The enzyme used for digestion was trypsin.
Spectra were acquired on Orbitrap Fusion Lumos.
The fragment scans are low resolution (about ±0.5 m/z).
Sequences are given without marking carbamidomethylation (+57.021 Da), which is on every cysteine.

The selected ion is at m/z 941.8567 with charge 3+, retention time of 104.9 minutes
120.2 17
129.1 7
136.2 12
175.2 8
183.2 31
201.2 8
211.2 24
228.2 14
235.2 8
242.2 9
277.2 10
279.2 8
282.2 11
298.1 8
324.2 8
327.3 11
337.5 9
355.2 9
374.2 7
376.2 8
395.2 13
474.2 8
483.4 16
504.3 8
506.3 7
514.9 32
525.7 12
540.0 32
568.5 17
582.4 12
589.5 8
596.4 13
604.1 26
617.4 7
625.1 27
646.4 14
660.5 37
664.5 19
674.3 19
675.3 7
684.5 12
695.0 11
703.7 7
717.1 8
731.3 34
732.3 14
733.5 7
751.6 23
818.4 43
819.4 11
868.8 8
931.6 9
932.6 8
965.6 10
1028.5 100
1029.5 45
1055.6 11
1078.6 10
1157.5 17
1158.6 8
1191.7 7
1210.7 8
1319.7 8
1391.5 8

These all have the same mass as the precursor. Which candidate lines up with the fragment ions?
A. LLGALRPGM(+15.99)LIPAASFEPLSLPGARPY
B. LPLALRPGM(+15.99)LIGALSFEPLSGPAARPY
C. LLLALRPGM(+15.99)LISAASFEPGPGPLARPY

Final answer: B, LPLALRPGM(+15.99)LIGALSFEPLSGPAARPY.

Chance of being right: 95%
Peak assignments:
120.2 → immonium F
136.2 → immonium Y
183.2 → a2
211.2 → b2
279.2 → y2
324.2 → b3
395.2 → b4
483.4 → b9^2
506.3 → y4
514.9 → y10^2
540.0 → b10^2
596.4 → b11^2
625.1 → b12^2
646.4 → b6-H2O
660.5 → b13^2
664.5 → b6
674.3 → y6
675.3 → y6 M+1
717.1 → b14^2
731.3 → y7
732.3 → y7 M+1
751.6 → b15-H2O^2
818.4 → y8
819.4 → y8 M+1
931.6 → y9
965.6 → b9
1028.5 → y10
1029.5 → y10 M+1
1078.6 → b10
1157.5 → y11
1191.7 → b11
1319.7 → b13